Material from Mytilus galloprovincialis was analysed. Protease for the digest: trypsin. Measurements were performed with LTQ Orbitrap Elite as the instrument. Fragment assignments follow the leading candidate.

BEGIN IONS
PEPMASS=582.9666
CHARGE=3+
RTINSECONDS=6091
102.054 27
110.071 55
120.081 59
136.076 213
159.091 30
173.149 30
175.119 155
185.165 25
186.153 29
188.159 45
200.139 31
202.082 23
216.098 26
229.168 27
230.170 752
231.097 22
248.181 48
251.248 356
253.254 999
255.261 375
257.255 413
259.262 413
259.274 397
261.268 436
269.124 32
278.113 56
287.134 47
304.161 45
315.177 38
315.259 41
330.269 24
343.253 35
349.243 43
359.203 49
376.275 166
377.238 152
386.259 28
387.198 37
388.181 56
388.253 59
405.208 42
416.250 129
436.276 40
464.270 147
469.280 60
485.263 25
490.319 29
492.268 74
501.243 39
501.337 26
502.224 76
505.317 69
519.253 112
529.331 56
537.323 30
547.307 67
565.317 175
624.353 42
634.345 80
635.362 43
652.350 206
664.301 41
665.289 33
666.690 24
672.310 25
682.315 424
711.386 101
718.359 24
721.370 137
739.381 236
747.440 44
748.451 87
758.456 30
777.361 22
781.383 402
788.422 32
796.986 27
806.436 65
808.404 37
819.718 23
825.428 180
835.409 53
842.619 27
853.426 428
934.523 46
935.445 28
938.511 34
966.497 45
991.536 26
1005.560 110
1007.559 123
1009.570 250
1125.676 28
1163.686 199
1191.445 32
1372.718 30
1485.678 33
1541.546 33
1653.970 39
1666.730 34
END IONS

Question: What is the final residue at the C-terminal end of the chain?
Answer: Arginine, R.

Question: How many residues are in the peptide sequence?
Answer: The peptide has 13 residues.

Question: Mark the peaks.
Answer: 230.170 -> intact tag | 853.426 -> b6 | 682.315 -> y5 | 781.383 -> y6 | 739.381 -> b5 | 136.076 -> imm. Y | 652.350 -> b4 | 825.428 -> a6 | 565.317 -> b3 | 175.119 -> y1 | 377.238 -> b1 | 464.270 -> b2 | 721.370 -> b5-18 | 519.253 -> y4 | 711.386 -> a5 | 634.345 -> b4-18 | 502.224 -> y4-17 | 547.307 -> b3-18 | 120.081 -> imm. F | 388.181 -> y3-17 | 835.409 -> b6-18 | 287.134 -> y2-17 | 304.161 -> y2 | 349.243 -> a1 | 624.353 -> a4 | 405.208 -> y3 | 664.301 -> y5-18 | 436.276 -> a2 | 501.243 -> y4-18 | 387.198 -> y3-18 | 665.289 -> y5-17 | 537.323 -> a3 | 102.054 -> imm. E

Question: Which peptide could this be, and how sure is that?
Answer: (+229.16)-FSTSSNIVYNTER (99%)

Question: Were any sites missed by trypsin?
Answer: No.

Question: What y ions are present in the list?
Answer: y1, y2, y3, y4, y5 and y6.

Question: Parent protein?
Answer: Vitellinogen open beta-sheet domain-containing protein (MGAL_10B011716, A0A8B6HL13), residues 2323 to 2335; the same sequence is also encoded elsewhere (other genes: 1).